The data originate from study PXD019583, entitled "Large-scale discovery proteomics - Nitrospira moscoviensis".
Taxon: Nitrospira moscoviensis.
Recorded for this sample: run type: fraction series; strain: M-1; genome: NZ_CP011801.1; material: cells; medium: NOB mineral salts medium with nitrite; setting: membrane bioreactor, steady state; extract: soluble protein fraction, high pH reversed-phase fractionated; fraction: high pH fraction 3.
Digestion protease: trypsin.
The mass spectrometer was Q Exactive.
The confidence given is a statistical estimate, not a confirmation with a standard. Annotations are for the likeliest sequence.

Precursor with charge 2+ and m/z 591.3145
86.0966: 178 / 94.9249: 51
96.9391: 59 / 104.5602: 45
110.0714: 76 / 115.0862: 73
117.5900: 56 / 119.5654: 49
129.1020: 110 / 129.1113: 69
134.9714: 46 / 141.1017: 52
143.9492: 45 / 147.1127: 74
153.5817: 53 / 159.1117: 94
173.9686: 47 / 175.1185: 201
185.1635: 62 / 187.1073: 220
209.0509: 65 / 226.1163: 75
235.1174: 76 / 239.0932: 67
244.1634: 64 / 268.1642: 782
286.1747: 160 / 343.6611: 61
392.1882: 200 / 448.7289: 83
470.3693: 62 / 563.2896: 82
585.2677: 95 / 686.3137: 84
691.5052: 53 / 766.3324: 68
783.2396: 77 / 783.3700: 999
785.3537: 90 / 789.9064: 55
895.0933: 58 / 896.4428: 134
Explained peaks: imm. L/I (86.0966), imm. H (110.0714), imm. R (129.1113), a2+ (159.1117), y1+ (175.1185), b2+ (187.1073), b3-H2O+ (268.1642), b3+ (286.1747), y6++ (343.6611), y7++ (392.1882), y8++ (448.7289), y5+ (585.2677), y6+ (686.3137), y7-NH3+ (766.3324), y7+ (783.3700), y8+ (896.4428)
Putative peptide: VSVLPTSHGER
How sure: confident
Modified residues: none | Chemical formula: C50H84N16O17 | Monoisotopic mass: 1180.6200 Da | Error: -4.7 ppm | Share of listed intensity explained: 68% | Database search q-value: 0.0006 | Protein's organism: Nitrospira moscoviensis | Order taken from the database: V1-S2, S7-E10